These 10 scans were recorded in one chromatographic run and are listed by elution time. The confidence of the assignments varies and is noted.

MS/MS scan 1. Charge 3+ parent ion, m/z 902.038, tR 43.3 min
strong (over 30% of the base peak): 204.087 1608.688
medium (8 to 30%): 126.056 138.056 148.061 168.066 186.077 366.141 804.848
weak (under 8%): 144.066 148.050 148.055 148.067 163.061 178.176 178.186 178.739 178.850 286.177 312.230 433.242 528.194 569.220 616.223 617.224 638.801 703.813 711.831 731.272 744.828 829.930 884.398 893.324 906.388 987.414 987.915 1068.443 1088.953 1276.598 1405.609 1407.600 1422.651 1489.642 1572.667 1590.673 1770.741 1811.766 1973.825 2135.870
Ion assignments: no ion series assigned
Best candidate: unassigned
Precursor neutral mass: 2703.092 Da

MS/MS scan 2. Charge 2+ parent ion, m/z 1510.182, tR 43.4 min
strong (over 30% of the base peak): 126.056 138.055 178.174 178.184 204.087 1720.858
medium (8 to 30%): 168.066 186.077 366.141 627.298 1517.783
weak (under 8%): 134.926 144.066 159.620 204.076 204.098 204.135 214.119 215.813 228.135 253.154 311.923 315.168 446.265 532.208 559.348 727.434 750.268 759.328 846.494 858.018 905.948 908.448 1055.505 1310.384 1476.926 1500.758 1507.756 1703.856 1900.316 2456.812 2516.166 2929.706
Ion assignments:
| m/z | ion |
|---|---|
| 204.135 | y2 |
| 446.265 | y4 |
| 559.348 | y5 |
| 846.494 | y8 |
| 214.119 | b2 |
| 759.328 | b7 |
| 1055.505 | b10-NH3 |
| 315.168 | a3 |
| 138.055 | HexNAc fragment oxonium |
| 144.066 | HexNAc fragment oxonium |
| 168.066 | HexNAc-2H2O oxonium |
| 186.077 | HexNAc-H2O oxonium |
| 204.087 | HexNAc oxonium |
| 366.141 | HexHexNAc oxonium |
| 1517.783 | Y0 |
| 1720.858 | Y1 |
Best candidate: NVETNNSTVLIEGK with an N-glycan of composition HexNAc5Hex3 (+1501.555 Da); the site is not settled
Conf.: 0.90
Precursor neutral mass: 3018.349 Da

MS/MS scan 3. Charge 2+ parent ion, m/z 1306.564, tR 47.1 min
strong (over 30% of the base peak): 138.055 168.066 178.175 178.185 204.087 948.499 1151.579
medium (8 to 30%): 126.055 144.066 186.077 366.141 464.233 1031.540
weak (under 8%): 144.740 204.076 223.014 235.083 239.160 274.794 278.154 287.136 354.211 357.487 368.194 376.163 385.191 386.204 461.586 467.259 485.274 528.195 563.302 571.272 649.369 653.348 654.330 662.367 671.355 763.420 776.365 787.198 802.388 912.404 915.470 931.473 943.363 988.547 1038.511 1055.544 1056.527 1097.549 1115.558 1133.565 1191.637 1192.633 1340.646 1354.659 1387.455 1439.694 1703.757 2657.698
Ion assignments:
| m/z | ion |
|---|---|
| 278.154 | y2 |
| 464.233 | y3 |
| 563.302 | y4 |
| 662.367 | y5 |
| 763.420 | y6 |
| 287.136 | b3 |
| 386.204 | b4 |
| 485.274 | b5 |
| 671.355 | b6 |
| 802.388 | b7 |
| 368.194 | b4-H2O |
| 467.259 | b5-H2O |
| 653.348 | b6-H2O |
| 654.330 | b6-NH3 |
| 138.055 | HexNAc fragment oxonium |
| 144.066 | HexNAc fragment oxonium |
| 168.066 | HexNAc-2H2O oxonium |
| 186.077 | HexNAc-H2O oxonium |
| 204.087 | HexNAc oxonium |
| 366.141 | HexHexNAc oxonium |
| 528.195 | Hex2HexNAc oxonium |
| 948.499 | Y0 |
| 1151.579 | Y1 |
| 1354.659 | Y2 |
Best candidate: N(HexNAc5Hex4)ATVVWMK
Conf.: 0.90
Precursor neutral mass: 2611.113 Da; Order taken from the database: N1-A2

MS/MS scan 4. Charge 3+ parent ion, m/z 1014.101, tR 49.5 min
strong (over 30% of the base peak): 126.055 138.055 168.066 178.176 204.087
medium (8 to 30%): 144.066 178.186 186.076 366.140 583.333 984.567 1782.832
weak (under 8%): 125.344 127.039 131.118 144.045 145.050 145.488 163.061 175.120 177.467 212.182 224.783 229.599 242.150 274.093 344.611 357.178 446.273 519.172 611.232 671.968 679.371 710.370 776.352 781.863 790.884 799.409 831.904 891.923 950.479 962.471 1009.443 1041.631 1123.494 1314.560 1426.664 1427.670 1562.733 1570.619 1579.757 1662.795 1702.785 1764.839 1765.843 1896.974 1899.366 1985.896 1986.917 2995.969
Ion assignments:
| m/z | ion |
|---|---|
| 175.120 | y1 |
| 446.273 | y4 |
| 583.333 | y5 |
| 799.409 | y7 |
| 962.471 | y8 |
| 242.150 | b2 |
| 357.178 | b3 |
| 138.055 | HexNAc fragment oxonium |
| 144.066 | HexNAc fragment oxonium |
| 168.066 | HexNAc-2H2O oxonium |
| 186.076 | HexNAc-H2O oxonium |
| 204.087 | HexNAc oxonium |
| 366.140 | HexHexNAc oxonium |
| 891.923 | Y1^2 |
| 1579.757 | Y0 |
| 1782.832 | Y1 |
Best candidate: IQDFN(HexNAc4Hex4)YTDHTLGR
Conf.: 0.90
Precursor neutral mass: 3039.281 Da; Order taken from the database: I1-Q2, F4-N5, T7-D8, T10-G12

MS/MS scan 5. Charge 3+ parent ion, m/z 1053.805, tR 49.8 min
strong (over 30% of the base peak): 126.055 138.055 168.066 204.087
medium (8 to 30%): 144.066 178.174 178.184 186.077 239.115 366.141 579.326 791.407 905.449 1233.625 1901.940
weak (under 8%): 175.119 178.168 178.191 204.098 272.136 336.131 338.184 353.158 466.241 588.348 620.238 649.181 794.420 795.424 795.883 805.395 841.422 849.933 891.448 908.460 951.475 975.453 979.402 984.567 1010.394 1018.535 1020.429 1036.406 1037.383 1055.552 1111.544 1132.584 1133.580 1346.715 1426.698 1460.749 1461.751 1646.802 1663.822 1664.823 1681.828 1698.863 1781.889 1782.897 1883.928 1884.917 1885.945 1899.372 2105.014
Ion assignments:
| m/z | ion |
|---|---|
| 175.119 | y1 |
| 338.184 | y2 |
| 579.326 | y4 |
| 791.407 | y6 |
| 905.449 | y7 |
| 1018.535 | y8 |
| 1132.584 | y9 |
| 1346.715 | y11 |
| 1460.749 | y12 |
| 239.115 | b2 |
| 353.158 | b3 |
| 466.241 | b4 |
| 794.420 | b7 |
| 908.460 | b8 |
| 1233.625 | b11 |
| 336.131 | b3-NH3 |
| 138.055 | HexNAc fragment oxonium |
| 144.066 | HexNAc fragment oxonium |
| 168.066 | HexNAc-2H2O oxonium |
| 186.077 | HexNAc-H2O oxonium |
| 204.087 | HexNAc oxonium |
| 366.141 | HexHexNAc oxonium |
| 849.933 | Y0^2 |
| 951.475 | Y1^2 |
| 1698.863 | Y0 |
| 1901.940 | Y1 |
| 2105.014 | Y2 |
| 1133.580 | y9 iso1 |
| 1461.751 | y12 iso1 |
Best candidate: THN(HexNAc4Hex4)LTNLNPDLQYR
Conf.: 0.90
Precursor neutral mass: 3158.393 Da; Order taken from the database: T1-H2, P9-D10

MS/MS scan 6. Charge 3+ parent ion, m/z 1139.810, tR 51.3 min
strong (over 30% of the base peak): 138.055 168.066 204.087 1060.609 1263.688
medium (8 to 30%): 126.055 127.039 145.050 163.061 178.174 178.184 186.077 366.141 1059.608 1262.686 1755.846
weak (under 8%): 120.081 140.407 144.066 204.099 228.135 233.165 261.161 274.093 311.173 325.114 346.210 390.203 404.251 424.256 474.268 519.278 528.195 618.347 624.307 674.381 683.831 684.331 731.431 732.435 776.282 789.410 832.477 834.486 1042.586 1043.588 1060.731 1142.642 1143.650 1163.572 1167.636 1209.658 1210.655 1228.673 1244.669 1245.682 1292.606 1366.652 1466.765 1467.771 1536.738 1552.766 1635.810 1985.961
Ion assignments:
| m/z | ion |
|---|---|
| 346.210 | y3 |
| 474.268 | y4 |
| 674.381 | y6 |
| 789.410 | y7 |
| 1163.572 | y10 |
| 1292.606 | y11 |
| 261.161 | b2 |
| 390.203 | b3 |
| 233.165 | a2 |
| 138.055 | HexNAc fragment oxonium |
| 144.066 | HexNAc fragment oxonium |
| 168.066 | HexNAc-2H2O oxonium |
| 186.077 | HexNAc-H2O oxonium |
| 204.087 | HexNAc oxonium |
| 366.141 | HexHexNAc oxonium |
| 528.195 | Hex2HexNAc oxonium |
| 1552.766 | Y0 |
| 1755.846 | Y1 |
| 120.081 | imm(F) |
Best candidate: FLEPYN(HexNAc2Hex9)DSIQAQK
Conf.: 0.90
Precursor neutral mass: 3416.408 Da; Order taken from the database: F1-L2, P4-N6, S8-I9, A11-K13

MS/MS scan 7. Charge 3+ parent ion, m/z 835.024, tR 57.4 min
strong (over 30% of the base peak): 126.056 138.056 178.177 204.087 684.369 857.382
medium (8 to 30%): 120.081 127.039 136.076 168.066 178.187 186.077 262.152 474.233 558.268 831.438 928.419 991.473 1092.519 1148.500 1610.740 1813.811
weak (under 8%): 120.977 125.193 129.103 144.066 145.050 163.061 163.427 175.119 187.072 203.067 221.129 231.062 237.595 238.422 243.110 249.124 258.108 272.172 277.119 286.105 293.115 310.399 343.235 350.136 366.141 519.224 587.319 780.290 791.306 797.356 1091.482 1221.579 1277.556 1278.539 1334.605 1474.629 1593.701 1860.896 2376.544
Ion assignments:
| m/z | ion |
|---|---|
| 175.119 | y1 |
| 262.152 | y2 |
| 474.233 | y4 |
| 587.319 | y5 |
| 684.369 | y6 |
| 831.438 | y7 |
| 991.473 | y8 |
| 1092.519 | y9 |
| 1334.605 | y11 |
| 277.119 | b2 |
| 519.224 | b4 |
| 780.290 | b6 |
| 249.124 | a2 |
| 138.056 | HexNAc fragment oxonium |
| 144.066 | HexNAc fragment oxonium |
| 168.066 | HexNAc-2H2O oxonium |
| 186.077 | HexNAc-H2O oxonium |
| 204.087 | HexNAc oxonium |
| 366.141 | HexHexNAc oxonium |
| 1610.740 | Y0 |
| 1813.811 | Y1 |
| 203.067 | internal DS |
| 243.110 | internal NQ |
| 120.081 | imm(F) |
Best candidate: FEN(HexNAc2Hex3)QTC(cam)FPLPDSR
Conf.: 0.90
Precursor neutral mass: 2502.050 Da; Order taken from the database: F1-E2, N3-Q4, P10-D11

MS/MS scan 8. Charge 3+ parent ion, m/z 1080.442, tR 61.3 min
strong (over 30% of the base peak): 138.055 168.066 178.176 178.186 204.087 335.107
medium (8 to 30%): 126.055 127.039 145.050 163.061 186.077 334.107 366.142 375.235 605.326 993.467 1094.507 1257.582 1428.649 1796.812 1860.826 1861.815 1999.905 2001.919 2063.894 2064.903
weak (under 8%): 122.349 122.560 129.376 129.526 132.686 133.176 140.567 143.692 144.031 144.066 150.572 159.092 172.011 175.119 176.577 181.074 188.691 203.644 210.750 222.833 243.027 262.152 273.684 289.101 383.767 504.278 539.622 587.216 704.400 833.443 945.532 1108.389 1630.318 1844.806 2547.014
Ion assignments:
| m/z | ion |
|---|---|
| 175.119 | y1 |
| 262.152 | y2 |
| 375.235 | y3 |
| 504.278 | y4 |
| 605.326 | y5 |
| 704.400 | y6 |
| 833.443 | y7 |
| 993.467 | y8 |
| 1094.507 | y9 |
| 1257.582 | y10 |
| 1428.649 | y12 |
| 334.107 | b3 |
| 587.216 | b6-NH3 |
| 138.055 | HexNAc fragment oxonium |
| 144.066 | HexNAc fragment oxonium |
| 168.066 | HexNAc-2H2O oxonium |
| 186.077 | HexNAc-H2O oxonium |
| 204.087 | HexNAc oxonium |
| 366.142 | HexHexNAc oxonium |
| 1860.826 | Y0 |
| 2063.894 | Y1 |
| 1861.815 | Y0 iso1 |
| 2064.903 | Y1 iso1 |
Best candidate: DAM(ox)VGNYTC(cam)EVTELSR, glycosylated (about 1378 Da of glycan, composition uncertain)
Conf.: 0.90
Precursor neutral mass: 3238.304 Da

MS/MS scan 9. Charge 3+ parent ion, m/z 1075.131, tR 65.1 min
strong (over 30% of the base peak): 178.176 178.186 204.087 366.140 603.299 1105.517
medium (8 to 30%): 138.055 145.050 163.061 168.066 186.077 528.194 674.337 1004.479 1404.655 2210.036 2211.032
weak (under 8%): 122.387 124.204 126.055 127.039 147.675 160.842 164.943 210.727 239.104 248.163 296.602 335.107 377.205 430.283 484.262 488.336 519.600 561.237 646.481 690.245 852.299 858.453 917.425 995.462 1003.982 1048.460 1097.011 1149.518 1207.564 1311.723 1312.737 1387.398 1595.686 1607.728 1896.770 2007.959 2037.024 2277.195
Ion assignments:
| m/z | ion |
|---|---|
| 248.163 | y2 |
| 377.205 | y3 |
| 603.299 | y5 |
| 674.337 | y6 |
| 917.425 | y8 |
| 1048.460 | y9 |
| 1149.518 | y10 |
| 858.453 | b8 |
| 1404.655 | b13 |
| 484.262 | b5-H2O |
| 138.055 | HexNAc fragment oxonium |
| 168.066 | HexNAc-2H2O oxonium |
| 186.077 | HexNAc-H2O oxonium |
| 204.087 | HexNAc oxonium |
| 366.140 | HexHexNAc oxonium |
| 528.194 | Hex2HexNAc oxonium |
| 1003.982 | Y0^2 |
| 1105.517 | Y1^2 |
| 2210.036 | Y1 |
| 1004.479 | Y0^2 iso1 |
| 2211.032 | Y1 iso1 |
Best candidate: AVISMLN(HexNAc2Hex5)ETMNEAPEETK
Conf.: 0.90
Precursor neutral mass: 3222.371 Da; Order taken from the database: A1-E8, N11-E12, P14-E15, T17-K18

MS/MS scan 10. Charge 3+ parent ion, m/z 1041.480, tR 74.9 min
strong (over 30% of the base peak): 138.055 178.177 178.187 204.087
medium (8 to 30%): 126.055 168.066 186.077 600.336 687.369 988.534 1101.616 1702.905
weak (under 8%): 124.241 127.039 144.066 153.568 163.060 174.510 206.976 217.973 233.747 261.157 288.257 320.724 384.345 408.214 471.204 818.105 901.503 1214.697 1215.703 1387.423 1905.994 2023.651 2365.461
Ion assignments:
| m/z | ion |
|---|---|
| 261.157 | y3 |
| 600.336 | y6 |
| 687.369 | y7 |
| 901.503 | y9 |
| 988.534 | y10 |
| 1101.616 | y11 |
| 1214.697 | y12 |
| 471.204 | b4-H2O |
| 138.055 | HexNAc fragment oxonium |
| 144.066 | HexNAc fragment oxonium |
| 168.066 | HexNAc-2H2O oxonium |
| 186.077 | HexNAc-H2O oxonium |
| 204.087 | HexNAc oxonium |
| 1702.905 | Y0 |
| 1905.994 | Y1 |
| 1215.703 | y12 iso1 |
Best candidate: N(HexNAc3Hex5)C(cam)TLLLSTLSPELGGK
Conf.: 0.90
Precursor neutral mass: 3121.418 Da; Order taken from the database: N1-L4, T8-L9, P11-L13, G14-K16

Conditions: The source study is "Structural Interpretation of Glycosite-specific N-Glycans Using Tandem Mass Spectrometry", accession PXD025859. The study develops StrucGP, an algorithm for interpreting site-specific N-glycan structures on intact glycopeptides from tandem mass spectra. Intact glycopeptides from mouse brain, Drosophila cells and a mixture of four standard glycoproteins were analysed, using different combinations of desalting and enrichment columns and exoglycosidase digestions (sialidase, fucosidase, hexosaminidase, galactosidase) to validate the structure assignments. Sample conditions: organism: Mus musculus; material: brain; treatment: fucosidase. The enzyme used for digestion was trypsin. Precursors were fragmented using HCD; instrument: Orbitrap Fusion Lumos.